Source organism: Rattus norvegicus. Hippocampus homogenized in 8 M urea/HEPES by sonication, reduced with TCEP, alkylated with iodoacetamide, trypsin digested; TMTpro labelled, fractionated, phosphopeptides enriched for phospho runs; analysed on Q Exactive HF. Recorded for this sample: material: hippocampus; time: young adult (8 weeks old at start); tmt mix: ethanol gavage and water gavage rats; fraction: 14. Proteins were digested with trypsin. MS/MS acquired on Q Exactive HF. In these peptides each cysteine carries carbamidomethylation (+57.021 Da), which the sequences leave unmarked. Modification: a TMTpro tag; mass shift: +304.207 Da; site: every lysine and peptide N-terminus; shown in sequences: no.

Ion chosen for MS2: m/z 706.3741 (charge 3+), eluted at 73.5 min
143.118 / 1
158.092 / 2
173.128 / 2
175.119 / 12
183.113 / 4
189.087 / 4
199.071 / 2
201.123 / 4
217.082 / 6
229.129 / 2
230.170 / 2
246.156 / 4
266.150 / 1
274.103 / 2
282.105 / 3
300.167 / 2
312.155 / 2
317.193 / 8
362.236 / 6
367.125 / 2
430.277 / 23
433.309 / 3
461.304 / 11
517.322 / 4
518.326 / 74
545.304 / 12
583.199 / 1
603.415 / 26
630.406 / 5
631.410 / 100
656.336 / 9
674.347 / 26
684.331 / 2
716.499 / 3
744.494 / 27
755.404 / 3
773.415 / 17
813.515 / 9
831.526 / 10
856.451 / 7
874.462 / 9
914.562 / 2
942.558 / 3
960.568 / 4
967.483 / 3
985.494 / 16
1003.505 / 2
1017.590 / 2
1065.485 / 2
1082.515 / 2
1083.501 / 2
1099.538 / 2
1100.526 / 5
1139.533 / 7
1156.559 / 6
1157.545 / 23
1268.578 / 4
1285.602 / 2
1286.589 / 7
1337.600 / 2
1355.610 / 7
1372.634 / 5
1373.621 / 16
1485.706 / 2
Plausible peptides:
* GVGIISEGN(-17.03)ETVEDIAAR	90%
PTMs: ammonia loss on N9
Formula: C84[13C]7H150N22[15N]2O33
Monoisotopic mass: 2116.0973 Da
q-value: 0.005
Order taken from the database: none
Peak labels:
y1: 175.12
y2: 246.16
y3: 317.19
y4: 430.28
y5: 545.30
y6: 674.35
y7: 773.42
y8: 874.46
y9: 1003.51
y10: 1100.53
y11: 1157.55
y12: 1286.59
y13: 1373.62
b1: 362.24
b2: 461.30
b3: 518.33
b4: 631.41
b5: 744.49
b6: 831.53
b7: 960.57
b8: 1017.59
y1-NH3: 158.09
y2-NH3: 229.13
y3-NH3: 300.17
y6-H2O: 656.34
y7-H2O: 755.40
y8-H2O: 856.45
y9-H2O: 985.49
y10-H2O: 1082.52
y10-NH3: 1083.50
y11-H2O: 1139.53
y12-H2O: 1268.58
y13-H2O: 1355.61
b6-H2O: 813.52
b7-H2O: 942.56
a2: 433.31
a4: 603.42
a5: 716.50
IS-CO internal: 173.13
IS-H2O internal: 183.11
SE-CO internal: 189.09
SE-H2O internal: 199.07
IS internal: 201.12
SE internal: 217.08
SEG internal: 274.10